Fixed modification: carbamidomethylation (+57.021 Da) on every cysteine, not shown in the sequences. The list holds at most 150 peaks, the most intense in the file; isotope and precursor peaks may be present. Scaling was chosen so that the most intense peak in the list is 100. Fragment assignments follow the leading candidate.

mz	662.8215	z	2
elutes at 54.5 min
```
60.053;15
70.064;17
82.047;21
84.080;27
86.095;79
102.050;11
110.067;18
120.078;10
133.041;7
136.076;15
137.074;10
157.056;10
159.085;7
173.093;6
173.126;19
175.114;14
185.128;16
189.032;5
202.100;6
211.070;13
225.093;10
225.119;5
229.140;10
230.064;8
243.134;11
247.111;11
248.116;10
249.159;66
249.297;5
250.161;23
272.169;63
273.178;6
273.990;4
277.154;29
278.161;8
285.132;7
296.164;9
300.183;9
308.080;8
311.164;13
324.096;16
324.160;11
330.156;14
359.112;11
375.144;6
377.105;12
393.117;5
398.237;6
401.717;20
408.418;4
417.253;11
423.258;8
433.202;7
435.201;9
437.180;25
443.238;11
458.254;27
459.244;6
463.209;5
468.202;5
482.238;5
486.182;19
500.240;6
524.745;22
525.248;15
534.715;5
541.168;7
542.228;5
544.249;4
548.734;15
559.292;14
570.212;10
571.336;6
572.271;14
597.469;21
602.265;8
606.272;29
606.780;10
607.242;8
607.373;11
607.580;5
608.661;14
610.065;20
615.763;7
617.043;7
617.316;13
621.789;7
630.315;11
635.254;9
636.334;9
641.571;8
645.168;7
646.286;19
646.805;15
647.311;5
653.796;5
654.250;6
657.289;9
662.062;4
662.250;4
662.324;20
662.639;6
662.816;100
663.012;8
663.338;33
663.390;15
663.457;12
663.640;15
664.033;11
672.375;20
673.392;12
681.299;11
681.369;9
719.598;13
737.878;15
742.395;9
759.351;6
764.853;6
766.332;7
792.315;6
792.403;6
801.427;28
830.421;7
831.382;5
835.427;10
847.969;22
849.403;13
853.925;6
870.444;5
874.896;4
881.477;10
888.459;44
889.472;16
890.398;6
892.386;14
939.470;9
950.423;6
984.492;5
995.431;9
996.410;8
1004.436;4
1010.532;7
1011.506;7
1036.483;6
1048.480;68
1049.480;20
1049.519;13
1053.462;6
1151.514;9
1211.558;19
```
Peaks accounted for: precursor++ 662.816, L/I immonium 86.095, y8 1048.480, a2 249.159, y2 272.169, y7 888.459, y9++ 606.272, b2 277.154, y6 801.427, y3 458.254, b3 437.180, a2 13C 250.161, y8++ 524.745, y5 672.375, y8 13C 1049.480, y9 1211.558, P immonium 70.064, y8++ 13C 525.248, Y immonium 136.076, y4 559.292, b5-H2O 635.254, C(cam) immonium 133.041, b6 766.332, b8 1053.462, y7-H2O 870.444
Likeliest peptide: IYCSEITWPR
How sure: confident, 99%
Could also be: none
PTMs: only the fixed ones | Molecular formula: C60H89N15O17S | Monoisotopic mass: 1323.6282 Da | Mass error: +0.2 ppm | Cleavages seen: 8 of 9 | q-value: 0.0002 | Observed mass: 1323.628 Da

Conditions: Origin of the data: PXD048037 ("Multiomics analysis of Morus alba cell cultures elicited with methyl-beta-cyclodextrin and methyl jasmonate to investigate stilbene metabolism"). Origin (species): Morus alba. Sample conditions: material: suspension culture cells; extract: total protein, phenol extraction, tryptic digest. Protease for the digest: trypsin. Note that the data were acquired on 6550 iFunnel Q-TOF LC/MS with CID fragmentation.